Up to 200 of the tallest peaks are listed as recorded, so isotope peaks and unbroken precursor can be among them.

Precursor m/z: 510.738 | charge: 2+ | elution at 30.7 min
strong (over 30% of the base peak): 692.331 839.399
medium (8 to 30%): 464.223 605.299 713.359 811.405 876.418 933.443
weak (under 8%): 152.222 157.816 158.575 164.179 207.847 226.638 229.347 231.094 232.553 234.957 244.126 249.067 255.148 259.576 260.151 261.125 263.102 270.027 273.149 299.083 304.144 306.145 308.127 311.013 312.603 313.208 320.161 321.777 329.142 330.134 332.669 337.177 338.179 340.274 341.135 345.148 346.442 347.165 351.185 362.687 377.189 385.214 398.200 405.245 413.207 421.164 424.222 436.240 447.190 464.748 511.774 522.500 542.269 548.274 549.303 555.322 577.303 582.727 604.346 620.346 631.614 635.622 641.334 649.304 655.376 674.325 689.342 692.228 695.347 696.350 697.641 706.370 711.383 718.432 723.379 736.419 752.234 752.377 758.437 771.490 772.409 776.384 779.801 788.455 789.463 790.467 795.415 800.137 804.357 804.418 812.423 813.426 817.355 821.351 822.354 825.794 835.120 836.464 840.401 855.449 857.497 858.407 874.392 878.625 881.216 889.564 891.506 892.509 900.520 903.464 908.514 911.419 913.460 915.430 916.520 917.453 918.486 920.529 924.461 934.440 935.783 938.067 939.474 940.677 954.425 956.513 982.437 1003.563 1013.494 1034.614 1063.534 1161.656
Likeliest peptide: SGYRIDFY (prob. 0.99)
Modifications: none
Formula: C48H65N11O14
Calculated mass: 1019.4712 Da
Matched intensity: 70%
Bonds covered: 7 of 7
Neutral mass: 1019.461 Da
Ion assignments:
- 329.142: y2
- 713.359: y5
- 876.418: y6
- 933.443: y7
- 308.127: b3
- 464.223: b4
- 577.303: b5
- 692.331: b6
- 839.399: b7
- 695.347: y5-18
- 858.407: y6-18
- 915.430: y7-18
- 447.190: b4-17
- 674.325: b6-18
- 549.303: a5
- 811.405: a7
- 263.102: int. DF
- 377.189: int. GYR
- 385.214: int. RID
- 548.274: int. YRID
- 696.350: y5-18 iso1
- 840.401: b7 iso1
- 934.440: y7 iso1

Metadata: Sample species: Homo sapiens. Conditions of this sample: material: pleural effusion cells; clinical group: epithelioid malignant pleural mesothelioma; extract: HLA class I peptides (W6/32 immunoprecipitation). The analysis was done without digesting the sample with a protease. The instrument used was Bruker Daltonics timsTOF series.